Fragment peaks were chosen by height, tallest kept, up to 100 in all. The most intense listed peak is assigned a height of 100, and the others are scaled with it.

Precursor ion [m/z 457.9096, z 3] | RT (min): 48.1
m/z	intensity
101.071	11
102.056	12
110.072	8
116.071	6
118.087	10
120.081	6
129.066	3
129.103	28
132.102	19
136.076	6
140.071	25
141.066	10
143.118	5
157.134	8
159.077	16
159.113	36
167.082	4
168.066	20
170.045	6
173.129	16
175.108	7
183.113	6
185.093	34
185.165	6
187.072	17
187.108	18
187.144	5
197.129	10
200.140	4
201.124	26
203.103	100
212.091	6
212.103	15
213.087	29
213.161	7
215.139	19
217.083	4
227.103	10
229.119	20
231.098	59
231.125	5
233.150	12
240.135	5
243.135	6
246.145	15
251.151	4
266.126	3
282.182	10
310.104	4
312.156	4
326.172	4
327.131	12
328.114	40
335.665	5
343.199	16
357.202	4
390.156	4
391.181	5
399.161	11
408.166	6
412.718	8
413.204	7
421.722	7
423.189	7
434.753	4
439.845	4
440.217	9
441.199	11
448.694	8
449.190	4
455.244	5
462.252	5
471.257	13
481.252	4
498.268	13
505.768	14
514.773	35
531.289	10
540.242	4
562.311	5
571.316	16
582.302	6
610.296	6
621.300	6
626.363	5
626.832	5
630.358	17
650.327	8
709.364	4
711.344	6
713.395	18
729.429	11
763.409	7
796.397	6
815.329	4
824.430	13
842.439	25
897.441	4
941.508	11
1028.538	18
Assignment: TEISVESKHQTL (confidence 99%)
Elemental formula: C58H98N16O22 | Theoretical neutral mass: 1370.7042 Da | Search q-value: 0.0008 | From protein: Twinfilin-2 (TWF2, Q6IBS0) | Protein positions: 164-175 | Order not fixed by the main ion series: T1-E2, H9-Q10
Peaks accounted for:
  101.071 imm(Q)
  102.056 imm(E)
  110.072 imm(H)
  132.102 y(1)
  159.113 internal SV-CO
  173.129 internal IS-CO
  183.113 internal IS-H2O
  187.108 internal SV
  201.124 internal IS
  203.103 a(2)
  213.087 b(2)-H2O
  215.139 y(2)-H2O
  217.083 internal ES
  229.119 internal VE
  231.098 b(2)
  233.150 y(2)
  243.135 internal EI
  266.126 internal HQ
  326.172 b(3)-H2O
  343.199 y(3)-H2O
  357.202 y(6)^2+
  412.718 y(7)-H2O^2+
  413.204 b(4)-H2O
  421.722 y(7)^2+
  462.252 y(8)-H2O^2+
  471.257 y(8)^2+
  481.252 internal SKHQ
  498.268 y(4)
  505.768 y(9)-H2O^2+
  514.773 y(9)^2+
  562.311 y(10)-H2O^2+
  571.316 y(10)^2+
  626.363 y(5)
  626.832 y(11)-H2O^2+
  713.395 y(6)
  824.430 y(7)-H2O
  842.439 y(7)
  941.508 y(8)
  1028.538 y(9)

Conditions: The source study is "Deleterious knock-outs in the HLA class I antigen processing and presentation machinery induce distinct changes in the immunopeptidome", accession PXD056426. Source species: Homo sapiens. The sample: strain: HAP1; material: cultured cells; extract: HLA class I immunopeptides (W6/32 immunoprecipitation). Prep note: protease digestion skipped. Note that the data were acquired on Q Exactive HF with HCD fragmentation.